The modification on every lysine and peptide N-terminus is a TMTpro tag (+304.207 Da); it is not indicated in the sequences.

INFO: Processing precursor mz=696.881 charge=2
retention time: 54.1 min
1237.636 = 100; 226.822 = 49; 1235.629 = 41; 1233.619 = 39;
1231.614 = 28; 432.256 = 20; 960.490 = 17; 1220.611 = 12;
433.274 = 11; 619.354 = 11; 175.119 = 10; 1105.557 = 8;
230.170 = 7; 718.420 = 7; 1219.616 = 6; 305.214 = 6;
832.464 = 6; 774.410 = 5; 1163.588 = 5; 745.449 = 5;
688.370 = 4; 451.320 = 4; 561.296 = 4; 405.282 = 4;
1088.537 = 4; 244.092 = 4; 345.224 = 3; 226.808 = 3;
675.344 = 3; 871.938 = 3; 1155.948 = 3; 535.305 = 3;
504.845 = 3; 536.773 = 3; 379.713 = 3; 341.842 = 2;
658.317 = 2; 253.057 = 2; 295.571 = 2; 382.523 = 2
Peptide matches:
  QWVNESGIR - very strong
Formula: C55[13C]7H98N16[15N]2O18; Calculated mass: 1391.7482 Da; Share of listed intensity explained: 28%; Backbone bonds with an ion: 8 of 8; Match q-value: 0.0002; Residues the ladder does not order: none
Ion assignments: {"432.256": "y4+", "960.490": "y8+", "433.274": "b1+", "619.354": "b2+", "175.119": "y1+", "1105.557": "b7+", "718.420": "b3+", "305.214": "whole tag", "832.464": "b4+", "774.410": "y7+", "688.370": "prec-NH3++", "561.296": "y5+", "405.282": "a1+", "1088.537": "b7-NH3+", "345.224": "y3+", "675.344": "y6+", "658.317": "y6-NH3+"}

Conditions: Proteolysis: trypsin. Mass spectrometer: Orbitrap Fusion Lumos.